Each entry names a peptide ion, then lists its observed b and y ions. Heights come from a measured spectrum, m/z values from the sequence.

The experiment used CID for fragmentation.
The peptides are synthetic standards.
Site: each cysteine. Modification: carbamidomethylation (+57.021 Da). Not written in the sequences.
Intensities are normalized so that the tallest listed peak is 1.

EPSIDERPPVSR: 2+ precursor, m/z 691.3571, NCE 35
356.217; 0.03 y6++
420.738; 0.36 y7++
478.251; 0.01 y8++
542.246; 0.02 b5+
555.325; 0.15 y5+
560.785; 0.03 b10++
578.309; 0.10 y10++
626.836; 1.00 y11++
671.288; 0.01 b6+
711.426; 0.03 y6+
827.389; 0.04 b7+
840.469; 0.10 y7+
1207.595; 0.02 b11+

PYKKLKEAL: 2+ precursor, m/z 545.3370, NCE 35
203.139; 0.03 y2+
261.123; 0.12 b2+
332.182; 0.01 y3+
379.750; 0.05 b6++
389.218; 0.08 b3+
415.279; 0.08 y7++
444.271; 0.11 b7++
460.277; 0.11 y4+
479.790; 1.00 b8++
496.811; 0.22 y8++
517.313; 0.08 b4+
573.361; 0.13 y5+
630.397; 0.09 b5+
701.456; 0.28 y6+
758.492; 0.09 b6+
829.551; 0.32 y7+
887.535; 0.04 b7+
958.572; 0.02 b8+
992.614; 0.05 y8+

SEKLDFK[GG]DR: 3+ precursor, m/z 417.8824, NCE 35
175.119; 0.10 y1+
217.082; 0.12 b2+
229.634; 0.01 b4++
266.646; 0.06 y3++
287.148; 0.03 b5++
290.146; 0.32 y2+
340.180; 0.63 y4++
345.177; 0.02 b3+
360.682; 0.03 b6++
397.693; 0.04 y5++
454.235; 0.06 y6++
458.261; 0.03 b4+
481.751; 0.12 b7++
518.283; 1.00 y7++
532.284; 0.13 y3+
539.264; 0.06 b8++
573.288; 0.35 b5+
582.804; 0.10 y8++
679.352; 0.03 y4+
720.356; 0.04 b6+
794.379; 0.01 y5+

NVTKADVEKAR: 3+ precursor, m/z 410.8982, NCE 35
187.629; 0.02 y3++
214.119; 0.05 b2+
246.156; 0.02 y2+
301.685; 0.13 y5++
359.198; 0.01 y6++
374.251; 0.04 y3+
394.717; 0.06 y7++
458.764; 0.07 y8++
503.294; 0.03 y4+
509.288; 1.00 y9++
558.822; 0.03 y10++
629.325; 0.04 b6+
788.426; 0.03 y7+

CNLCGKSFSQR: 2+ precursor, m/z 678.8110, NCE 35
275.081; 0.22 b2+
303.178; 0.03 y2+
388.165; 0.31 b3+
390.210; 0.13 y3+
405.217; 0.09 y7++
485.232; 0.38 y8++
537.278; 0.18 y4+
541.774; 0.25 y9++
548.196; 0.12 b4+
591.755; 0.02 b10++
598.796; 0.12 y10++
605.217; 0.12 b5+
624.310; 1.00 y5+
733.312; 0.09 b6+
752.405; 0.14 y6+
809.426; 0.72 y7+
820.344; 0.04 b7+
967.412; 0.06 b8+
969.457; 0.66 y8+
1054.444; 0.02 b9+
1082.541; 0.21 y9+
1182.503; 0.04 b10+

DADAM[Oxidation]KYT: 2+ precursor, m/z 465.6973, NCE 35
187.071; 0.28 b2+
283.129; 0.09 y2+
302.098; 0.25 b3+
373.135; 0.32 b4+
406.168; 0.41 b7++
408.184; 0.06 y7++
411.224; 0.15 y3+
520.171; 0.13 b5+
558.259; 0.25 y4+
629.296; 0.31 y5+
648.266; 0.20 b6+
744.323; 0.62 y6+
811.329; 1.00 b7+

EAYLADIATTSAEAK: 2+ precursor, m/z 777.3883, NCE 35
218.150; 0.01 y2+
347.193; 0.08 y3+
364.150; 0.14 b3+
418.230; 0.17 y4+
477.234; 0.12 b4+
503.756; 0.04 y10++
505.262; 0.35 y5+
548.271; 0.22 b5+
595.817; 0.06 y12++
606.309; 0.37 y6+
663.298; 0.24 b6+
677.348; 0.25 y13++
707.357; 0.83 y7+
847.420; 0.42 b8+
891.478; 0.38 y9+
948.467; 0.17 b9+
1006.505; 1.00 y10+
1049.515; 0.08 b10+
1077.542; 0.81 y11+
1136.547; 0.06 b11+
1190.626; 0.28 y12+
1207.584; 0.03 b12+
1336.627; 0.11 b13+
1353.690; 0.04 y13+
1407.664; 0.06 b14+

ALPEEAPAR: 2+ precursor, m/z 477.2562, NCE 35
185.128; 0.02 b2+
343.209; 0.02 y3+
385.196; 1.00 y7++
414.246; 0.02 y4+
540.266; 0.01 b5+
543.289; 0.02 y5+
611.304; 0.02 b6+
769.384; 0.11 y7+

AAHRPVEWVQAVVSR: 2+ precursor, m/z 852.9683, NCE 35
262.151; 0.03 y2+
280.140; 0.03 b3+
361.219; 0.02 y3+
436.242; 0.17 b4+
460.288; 0.03 y4+
474.246; 0.07 b8++
523.780; 0.06 b9++
531.325; 0.04 y5+
533.294; 0.02 b5+
587.809; 0.22 b10++
623.328; 0.40 b11++
632.363; 0.04 b6+
635.351; 0.02 y11++
659.383; 0.06 y6+
672.862; 0.10 b12++
713.402; 0.15 y12++
722.396; 0.07 b13++
758.452; 0.06 y7+
761.405; 0.26 b7+
765.912; 0.05 b14++
781.931; 0.12 y13++
817.450; 0.09 y14++
944.531; 0.34 y8+
947.485; 0.05 b8+
1046.553; 0.10 b9+
1073.574; 0.07 y9+
1172.642; 0.03 y10+
1174.612; 0.06 b10+
1245.649; 0.08 b11+
1269.695; 1.00 y11+
1344.717; 0.09 b12+
1443.786; 0.04 b13+
1530.818; 0.04 b14+

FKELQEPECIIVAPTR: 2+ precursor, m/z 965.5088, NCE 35
373.219; 0.08 y3+
405.213; 0.04 b3+
444.257; 0.15 y4+
501.251; 0.02 b8++
518.297; 0.04 b4+
543.325; 0.08 y5+
646.356; 0.08 b5+
656.409; 0.12 y6+
769.493; 0.03 y7+
775.398; 0.22 b6+
872.451; 0.02 b7+
891.975; 0.03 y15++
929.524; 0.06 y8+
1001.494; 0.03 b8+
1058.566; 0.02 y9+
1155.619; 1.00 y10+
1161.525; 0.02 b9+
1274.609; 0.06 b10+
1284.662; 0.38 y11+
1387.693; 0.07 b11+
1412.720; 0.18 y12+
1486.761; 0.16 b12+
1525.804; 0.12 y13+
1557.798; 0.15 b13+
1654.847; 0.10 y14+

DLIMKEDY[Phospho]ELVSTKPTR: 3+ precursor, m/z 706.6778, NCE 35
229.118; 0.07 b2+
301.685; 0.02 y5++
342.202; 0.12 b3+
345.201; 0.23 y6++
365.694; 0.02 b6++
373.219; 0.37 y3+
394.735; 0.07 y7++
451.277; 0.12 y8++
473.243; 0.04 b4+
501.314; 0.19 y4+
544.722; 0.02 b8++
601.338; 0.04 b5+
602.362; 0.24 y5+
609.243; 0.08 b9++
637.313; 0.10 y10++
665.785; 0.10 b10++
689.394; 1.00 y6+
694.826; 0.16 y11++
730.380; 0.04 b6+
758.836; 0.09 b12++
788.462; 0.23 y7+
823.395; 0.43 y13++
845.407; 0.07 b7+
888.916; 0.53 y14++
901.547; 0.05 y8+
945.458; 0.06 y15++
1030.589; 0.01 y9+
1088.437; 0.06 b8+
1217.480; 0.20 b9+
1273.619; 0.02 y10+
1330.564; 0.09 b10+
1429.632; 0.04 b11+